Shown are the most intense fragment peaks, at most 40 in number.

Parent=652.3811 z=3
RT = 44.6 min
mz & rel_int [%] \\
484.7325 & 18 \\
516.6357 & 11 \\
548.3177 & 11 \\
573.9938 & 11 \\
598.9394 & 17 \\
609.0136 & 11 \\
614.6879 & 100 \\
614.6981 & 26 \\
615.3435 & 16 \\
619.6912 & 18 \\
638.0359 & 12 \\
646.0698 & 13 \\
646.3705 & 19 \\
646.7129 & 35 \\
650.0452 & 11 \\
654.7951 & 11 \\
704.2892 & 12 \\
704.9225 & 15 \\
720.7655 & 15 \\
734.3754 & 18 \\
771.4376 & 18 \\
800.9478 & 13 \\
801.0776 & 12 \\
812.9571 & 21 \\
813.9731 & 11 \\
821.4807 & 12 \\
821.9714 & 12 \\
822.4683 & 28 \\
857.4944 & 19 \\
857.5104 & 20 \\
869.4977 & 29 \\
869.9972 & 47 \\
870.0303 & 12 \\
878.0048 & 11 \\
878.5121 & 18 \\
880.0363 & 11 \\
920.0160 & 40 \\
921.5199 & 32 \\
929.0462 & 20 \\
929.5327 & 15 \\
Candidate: VTLSMAYRLLRSRLYL
Estimated confidence: low, 60%
Could also be: none found
Fragment matches: precursor-H2O 3+ at 646.37, precursor-NH3 3+ at 646.71, y13-NH3 2+ at 812.96, y13 2+ at 821.48, b14-H2O 2+ at 821.97, b14-NH3 2+ at 822.47, y14-NH3 2+ at 869.50, y14-NH3 2+ iso1 at 870.00, y14 2+ at 878.00, y14 2+ iso1 at 878.51, y15-NH3 2+ at 920.02

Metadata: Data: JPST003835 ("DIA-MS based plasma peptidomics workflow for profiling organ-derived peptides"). The biological source of the sample is Mus musculus. Sample conditions: material: liver; extract: endogenous peptide extract. The peptides were measured without protease digestion. Spectra were acquired on timsTOF HT.